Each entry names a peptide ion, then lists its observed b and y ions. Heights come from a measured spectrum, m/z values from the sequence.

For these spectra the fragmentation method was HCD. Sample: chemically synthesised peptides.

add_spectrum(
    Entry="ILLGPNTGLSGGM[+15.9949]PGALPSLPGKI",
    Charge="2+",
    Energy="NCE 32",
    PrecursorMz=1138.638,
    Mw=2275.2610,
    mz=[227.1754,260.1969,317.2183,340.2595,397.2809,414.2711,527.3552,608.3766,614.3872,709.4243,711.4399,766.4457,824.5240,879.5298,895.5612,940.5009,952.5826,966.5618,969.0117,1049.6354,1080.6047,1196.6708,1227.6401,1253.6923,1310.7137,1397.7457,1452.7516,1510.8298,1565.8356,1567.8512,1668.8989],
    relInt=[13,8,5,1,2,100,9,3,2,2,71,3,10,2,2,2,1,1,2,24,2,1,6,2,5,7,2,1,2,4,2],
    ann=["b2","y2","y3","b3","b4","y4","y5","b6","y6","b7","y7","b8","y8","b9","y9","y20++","y10","b10","y21++","y11","b12","y12","b13","y13","y14","y15","b16","y16","b17","y17","y18"]
)

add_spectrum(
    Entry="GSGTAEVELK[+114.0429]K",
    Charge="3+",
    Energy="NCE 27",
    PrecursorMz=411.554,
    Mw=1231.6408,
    mz=[145.0608,147.1128,251.6710,303.1299,316.1923,365.7265,374.1670,389.2507,430.2478,465.7664,502.3347,503.2096,516.2902,544.8010,602.2780,631.3774,730.4457,731.3206,859.4883,930.5255],
    relInt=[46,17,4,7,2,9,3,57,4,13,81,9,10,7,3,100,69,2,28,17],
    ann=["b2","y1","y3++","b4","y4++","y5++","b5","y2","y6++","y7++","y3","b6","y8++","y9++","b7","y4","y5","b8","y6","y7"]
)

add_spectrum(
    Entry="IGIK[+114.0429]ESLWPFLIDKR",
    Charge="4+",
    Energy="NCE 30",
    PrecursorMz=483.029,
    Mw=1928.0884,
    mz=[171.1128,175.1190,266.1661,284.1969,296.8482,303.2139,322.7081,358.8747,371.7083,396.2423,418.2408,428.2504,444.7687,521.2900,526.3348,531.3250,537.8083,549.3069,587.0016,594.3504,606.0087,637.8664,644.4090,655.3774,702.3877,742.4094,791.4774,823.4567,855.4935,888.5302],
    relInt=[4,5,1,1,6,31,2,2,2,6,7,2,100,2,3,13,33,2,2,3,4,4,24,4,3,13,19,3,18,26],
    ann=["b2","y1","y4++","b3","y7+++","y2","y5++","y8+++","b6++","y6++","y3","b7++","y7++","b8++","b4","y4","y8++","y12+++","y13+++","y9++","y14+++","y10++","y5","b5","y11++","b6","y6","y12++","b7","y7"]
)

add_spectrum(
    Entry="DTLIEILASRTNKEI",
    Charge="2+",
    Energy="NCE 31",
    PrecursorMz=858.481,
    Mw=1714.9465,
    mz=[217.0819,330.1660,443.2500,516.2958,572.2926,572.8379,637.3591,685.3767,693.9012,750.4432,760.4312,798.4608,800.9670,847.4632,869.4979,918.5003,1031.5844,1144.6685,1273.7111,1386.7952],
    relInt=[18,69,42,9,67,13,18,35,18,11,18,7,4,60,4,100,95,44,62,13],
    ann=["b2","b3","b4","y9++","b5","y10++","y11++","b6","y12++","y13++","y6","b7","y14++","y7","b8","y8","y9","y10","y11","y12"]
)

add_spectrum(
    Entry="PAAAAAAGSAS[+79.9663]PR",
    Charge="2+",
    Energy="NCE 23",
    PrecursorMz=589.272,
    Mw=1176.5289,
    mz=[169.0972,175.1190,240.1343,272.1717,311.1714,382.2085,439.1701,453.2456,510.2072,524.2827,597.2392,654.2607,668.3362,725.2978,796.3349,867.3720,938.4091,1009.4462],
    relInt=[26,16,34,58,48,64,19,57,12,76,25,100,12,71,72,57,19,35],
    ann=["b2","y1","b3","y2","b4","b5","y3","b6","y4","b7","y5","y6","b9","y7","y8","y9","y10","y11"]
)

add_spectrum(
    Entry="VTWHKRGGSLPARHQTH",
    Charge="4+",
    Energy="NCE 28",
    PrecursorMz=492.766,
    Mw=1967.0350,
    mz=[156.0768,201.1234,257.1244,423.7201,439.5692,482.2675,482.9407,527.9538,528.6271,571.3132,589.9803,604.9958,623.6628],
    relInt=[26,11,6,6,3,20,6,34,14,9,100,20,80],
    ann=["y1","b2","y2","y7++","y12+++","y13+++","b13+++","y14+++","b14+++","b15+++","y15+++","b16+++","y16+++"]
)

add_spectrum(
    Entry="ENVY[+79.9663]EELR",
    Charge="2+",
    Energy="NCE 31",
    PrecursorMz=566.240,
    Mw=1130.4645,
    mz=[175.1190,244.0928,288.2030,343.1612,417.2456,444.6968,501.7182,546.2882,789.3179,888.3863,1002.4292],
    relInt=[23,22,28,2,19,41,2,56,100,36,3],
    ann=["y1","b2","y2","b3","y3","y6++","y7++","y4","y5","y6","y7"]
)

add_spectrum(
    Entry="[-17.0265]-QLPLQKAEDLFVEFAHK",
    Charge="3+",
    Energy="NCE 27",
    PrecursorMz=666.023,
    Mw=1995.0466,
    mz=[147.1128,225.1234,284.1717,316.1635,322.1761,355.2088,365.6978,435.2602,439.2320,495.7740,502.2773,503.7638,553.2875,560.3058,563.3188,631.3198,633.8401,653.3273,683.3743,717.3748,730.3882,762.4509,781.4041,837.9461,877.4567,886.4725,891.4935,925.4778,1006.5204,1119.6045,1266.6729],
    relInt=[12,8,17,4,11,9,21,7,32,9,35,16,16,9,5,92,9,9,4,27,100,9,13,19,63,23,9,5,73,35,15],
    ann=["y1","b2","y2","y5++","b3","y3","y6++","b4","y7++","y8++","y4","b9++","y9++","b10++","b5","y5","b11++","y11++","b12++","y12++","y6","b7","y13++","y14++","y7","y15++","b8","b16++","b9","b10","b11"]
)

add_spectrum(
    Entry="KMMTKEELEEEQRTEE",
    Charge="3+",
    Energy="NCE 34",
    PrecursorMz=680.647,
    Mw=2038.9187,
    mz=[148.0604,260.1427,277.1030,375.1879,378.1507,391.1832,439.7092,492.2309,496.2512,534.2518,560.7725,620.3259,625.2938,646.2861,662.3104,749.3685,774.8549,791.3530,825.3787,878.4110,890.8989,920.3956,946.9401,956.4191,991.4951,1049.4382,1120.5377,1162.5222,1291.5648,1420.6074],
    relInt=[52,13,6,6,3,16,13,19,10,39,6,10,6,6,81,6,16,77,13,13,16,100,6,26,6,71,3,29,16,6],
    ann=["y1","b2","y2","b6++","y3","b3","b7++","b4","b8++","y4","b9++","b5","b10++","y10++","y5","b6","y12++","y6","y13++","b7","y14++","y7","b15++","y15++","b8","y8","b9","y9","y10","y11"]
)

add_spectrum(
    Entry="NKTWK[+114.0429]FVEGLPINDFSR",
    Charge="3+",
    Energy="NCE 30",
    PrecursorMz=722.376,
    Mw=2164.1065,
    mz=[175.1190,243.1452,262.1510,344.1928,409.2194,424.7167,460.2429,481.2587,509.7771,524.2463,530.2722,574.2984,602.8091,638.2892,659.3511,751.3734,772.4100,848.4261,919.4785,961.5101,1018.5469,1147.5895,1204.6110,1246.6426,1317.6949,1393.7111],
    relInt=[2,8,1,4,7,39,1,3,2,3,6,2,3,21,4,10,5,100,5,3,18,12,4,2,6,1],
    ann=["y1","b2","y2","b3","y3","y7++","b6++","y8++","b7++","y4","b4","b8++","b9++","y5","b10++","y6","b5","y7","b6","y8","b7","b8","b9","y11","b10","y12"]
)

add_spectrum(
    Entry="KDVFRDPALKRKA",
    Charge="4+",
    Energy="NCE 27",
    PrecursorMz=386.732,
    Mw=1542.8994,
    mz=[251.6766,308.2187,343.7372,374.2510,381.2007,392.2636,434.2664,442.9262,465.2456,472.6088,502.3460,601.3618,615.4301,686.4672],
    relInt=[1,4,4,6,15,100,7,2,4,35,13,8,12,6],
    ann=["y4++","y5++","y6++","y3","b6++","y7++","y11+++","b11+++","b8++","y12+++","y4","y10++","y5","y6"]
)

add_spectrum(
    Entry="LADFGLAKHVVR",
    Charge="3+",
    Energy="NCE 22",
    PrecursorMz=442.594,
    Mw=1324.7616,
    mz=[175.1190,185.1284,255.6610,300.1554,355.2270,373.2558,411.7690,440.2798,504.2453,510.3147,513.8140,571.3275,606.8460,638.4097,709.4468],
    relInt=[1,15,3,4,1,1,1,12,1,3,19,100,71,1,2],
    ann=["y1","b2","y4++","b3","y6++","y3","y7++","y8++","b5","y4","y9++","y10++","y11++","y5","y6"]
)

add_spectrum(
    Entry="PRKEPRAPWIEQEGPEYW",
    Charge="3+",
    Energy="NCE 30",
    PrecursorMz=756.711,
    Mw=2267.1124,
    mz=[205.0972,254.1611,368.1605,511.2987,559.8145,594.2559,616.3566,680.8779,744.9072,809.4285,837.9391,886.4656,950.9869,1032.5186],
    relInt=[33,2,24,7,3,3,7,10,13,26,43,2,100,23],
    ann=["y1","b2","y2","b4","b9++","y4","b10++","b11++","b12++","b13++","b14++","b15++","b16++","b17++"]
)

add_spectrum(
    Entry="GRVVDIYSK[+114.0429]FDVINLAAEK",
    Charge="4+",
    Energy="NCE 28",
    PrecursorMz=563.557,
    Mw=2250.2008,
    mz=[147.1128,214.1299,266.1605,276.1554,313.1983,320.6925,323.1819,347.1925,379.7240,402.2242,412.2667,418.2296,445.7402,527.2936,531.3137,566.8091,640.3777,645.3566,681.3748,697.8568,702.3724,724.8908,747.3910,758.4407,803.4410,803.9330,806.4225,857.5091,860.9545,890.4730,917.4965,972.5360,1119.6045],
    relInt=[7,2,2,7,2,2,2,17,6,3,8,44,2,61,27,2,78,100,12,36,1,32,46,22,29,7,9,5,6,11,2,7,14],
    ann=["y1","b2","y5++","y2","b3","b6++","y6++","y3","y7++","b7++","b4","y4","b8++","b5","y5","b9++","b6","y6","y11++","b11++","b18+++","y12++","b12++","y7","b7","b13++","y13++","y8","b14++","b8","b15++","y9","y10"]
)